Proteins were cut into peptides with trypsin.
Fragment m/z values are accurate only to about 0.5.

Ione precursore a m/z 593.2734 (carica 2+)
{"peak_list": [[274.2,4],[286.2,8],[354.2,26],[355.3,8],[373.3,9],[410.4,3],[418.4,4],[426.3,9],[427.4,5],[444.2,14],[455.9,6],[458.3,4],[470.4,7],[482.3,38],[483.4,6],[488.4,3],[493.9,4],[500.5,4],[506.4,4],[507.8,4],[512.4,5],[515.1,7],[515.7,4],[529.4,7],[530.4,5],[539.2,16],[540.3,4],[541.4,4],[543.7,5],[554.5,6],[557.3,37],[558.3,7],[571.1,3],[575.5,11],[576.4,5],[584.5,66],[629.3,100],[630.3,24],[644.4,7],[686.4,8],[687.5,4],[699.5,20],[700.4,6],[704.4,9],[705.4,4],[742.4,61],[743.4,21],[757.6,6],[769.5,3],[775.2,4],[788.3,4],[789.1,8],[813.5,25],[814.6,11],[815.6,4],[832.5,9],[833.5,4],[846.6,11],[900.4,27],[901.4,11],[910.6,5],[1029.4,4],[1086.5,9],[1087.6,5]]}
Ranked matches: {"GSEPEEEGPVR": "more likely than not"}
Observed mass: 1184.532 Da
Ions assigned: 557.3 y5 | 686.4 y6 +E | 629.3 b6 | 410.4 y4-H2O | 482.3 b5-H2O | 354.2 y3-NH3 or b4-NH3 | 584.5 parent-H2O^2 | 483.4 b5-H2O M+1 | 558.3 y5 M+1 | 630.3 b6 M+1 | 687.5 y6 M+1